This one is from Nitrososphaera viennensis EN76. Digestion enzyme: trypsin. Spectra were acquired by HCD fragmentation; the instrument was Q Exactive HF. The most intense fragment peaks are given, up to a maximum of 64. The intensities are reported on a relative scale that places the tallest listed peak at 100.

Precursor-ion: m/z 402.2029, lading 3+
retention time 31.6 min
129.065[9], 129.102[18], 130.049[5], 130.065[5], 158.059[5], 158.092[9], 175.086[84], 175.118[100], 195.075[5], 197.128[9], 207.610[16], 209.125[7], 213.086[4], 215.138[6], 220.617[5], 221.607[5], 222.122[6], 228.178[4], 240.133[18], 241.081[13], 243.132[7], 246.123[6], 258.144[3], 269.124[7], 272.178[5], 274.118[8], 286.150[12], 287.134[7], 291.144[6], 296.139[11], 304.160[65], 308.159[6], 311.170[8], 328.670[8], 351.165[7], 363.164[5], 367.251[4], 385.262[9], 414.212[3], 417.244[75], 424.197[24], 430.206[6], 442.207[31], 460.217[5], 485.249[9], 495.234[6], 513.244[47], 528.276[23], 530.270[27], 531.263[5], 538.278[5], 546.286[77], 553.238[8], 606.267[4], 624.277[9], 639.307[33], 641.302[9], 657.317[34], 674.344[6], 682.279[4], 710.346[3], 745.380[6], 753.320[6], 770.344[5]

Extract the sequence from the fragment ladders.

In neutral form, the 3+ precursor at m/z 402.2029 has a mass of 1203.587 Da.

Start at 19.018 (water plus a proton) and follow the y series from the C-terminus:
y1 175.118: +156.100 = R
y2 304.160: +129.042 = E
y3 417.244: +113.084 = L/I
y4 546.286: +129.042 = E
y5 674.344: +128.058 = Q
y6 745.380: +71.036 = A
Remaining mass between the last y ion and MH+: 459.21 = an open gap

b ions: N-terminus first, starting mass one proton (1.007):
b2 258.144: +257.137 = maybe E + K, or R + T; order not shown
b ion 460.217: +202.073 = maybe A + M, or D + S; order not shown

These steps get as far as [257.137][202.073]AQELER, leaving the gaps open. L is written for L/I.

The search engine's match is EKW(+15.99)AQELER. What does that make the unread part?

The gap of 257.137 is EK, calculated 257.138.
The gap of 202.073 is W(+15.99), calculated 202.074.
Calculated mass 1203.588 Da; observed 1203.587 Da.

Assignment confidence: probable
Fragment assignments: 158.092: y1-NH3; 175.118: y1; 209.125: y3^2; 215.138: internal EL-CO; 221.607: b3-H2O^2; 240.133: b2-H2O; 243.132: internal EL; 246.123: internal W(+15.99)A-CO; 258.144: b2; 274.118: internal W(+15.99)A; 286.150: y2-H2O; 287.134: y2-NH3; 304.160: y2; 328.670: y5-H2O^2; 417.244: y3; 442.207: b3-H2O; 460.217: b3; 513.244: b4-H2O; 528.276: y4-H2O; 530.270: internal KW(+15.99)AQ; 538.278: y8^2; 546.286: y4; 641.302: b5-H2O; 657.317: y5-NH3; 674.344: y5; 745.380: y6; 770.344: b6-H2O